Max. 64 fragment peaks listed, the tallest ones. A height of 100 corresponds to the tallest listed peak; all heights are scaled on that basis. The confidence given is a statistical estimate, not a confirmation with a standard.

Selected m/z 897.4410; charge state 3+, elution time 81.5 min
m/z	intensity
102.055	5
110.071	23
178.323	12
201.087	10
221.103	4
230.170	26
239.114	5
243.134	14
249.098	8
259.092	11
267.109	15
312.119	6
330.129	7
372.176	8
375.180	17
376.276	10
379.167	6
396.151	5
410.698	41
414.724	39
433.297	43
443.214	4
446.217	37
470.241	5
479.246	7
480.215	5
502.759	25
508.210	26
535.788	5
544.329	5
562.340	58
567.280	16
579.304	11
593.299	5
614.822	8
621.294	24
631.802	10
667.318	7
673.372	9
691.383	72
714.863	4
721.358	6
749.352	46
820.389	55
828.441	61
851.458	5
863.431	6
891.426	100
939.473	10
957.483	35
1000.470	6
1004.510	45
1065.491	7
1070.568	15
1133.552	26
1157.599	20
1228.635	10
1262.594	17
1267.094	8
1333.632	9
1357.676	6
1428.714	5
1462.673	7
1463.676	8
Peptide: (+229.16)-C(+45.99)ELQAALEEAEASLEHEEGK(+229.16)
Conf.: low
Lower-ranked matches: (+229.16)-C(+45.99)EIQAALEEAEASLEHEEGK(+229.16) [low]
I/L variants: identical fragment masses.
Fragment assignments, taking the likeliest candidate:
| m/z | ion |
|---|---|
| 102.055 | imm E |
| 110.071 | imm H |
| 201.087 | EA internal |
| 230.170 | tag ion |
| 239.114 | EH-CO internal |
| 243.134 | EL internal |
| 249.098 | EH-H2O internal |
| 259.092 | EE internal |
| 267.109 | EH internal |
| 312.119 | EEA-H2O internal |
| 330.129 | EEA internal |
| 372.176 | LEE internal |
| 376.276 | y1+ |
| 379.167 | b1+ |
| 396.151 | EHE internal |
| 414.724 | y5++ |
| 433.297 | y2+ |
| 443.214 | ALEE internal |
| 470.241 | y6-H2O++ |
| 479.246 | y6++ |
| 480.215 | a2+ |
| 508.210 | b2+ |
| 535.788 | y7++ |
| 544.329 | y3-H2O+ |
| 562.340 | y3+ |
| 579.304 | y8++ |
| 593.299 | a3+ |
| 614.822 | y9++ |
| 621.294 | b3+ |
| 673.372 | y4-H2O+ |
| 691.383 | y4+ |
| 714.863 | y11++ |
| 721.358 | a4+ |
| 749.352 | b4+ |
| 820.389 | b5+ |
| 828.441 | y5+ |
| 863.431 | a6+ |
| 891.426 | b6+ |
| 939.473 | y6-H2O+ |
| 957.483 | y6+ |
| 1000.470 | b16++ |
| 1004.510 | b7+ |
| 1070.568 | y7+ |
| 1133.552 | b8+ |
| 1157.599 | y8+ |
| 1228.635 | y9+ |
| 1262.594 | b9+ |
| 1333.632 | b10+ |
| 1357.676 | y10+ |
| 1428.714 | y11+ |
| 1462.673 | b11+ |
| 1463.676 | b11+ isotope |

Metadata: The sample originates from Mus musculus. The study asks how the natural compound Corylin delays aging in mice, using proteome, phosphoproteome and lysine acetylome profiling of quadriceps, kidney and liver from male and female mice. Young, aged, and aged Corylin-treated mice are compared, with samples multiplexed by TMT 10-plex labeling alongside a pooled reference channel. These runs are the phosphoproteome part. The sample: strain: C57BL/6J; material: quadriceps muscle; extract: TiO2 phosphopeptide enrichment (acetyl-lysine flow-through); sex: male; mixed groups: young, aged, aged + Corylin, pooled reference. The digestion used trypsin. The spectra were recorded on Orbitrap Fusion Lumos.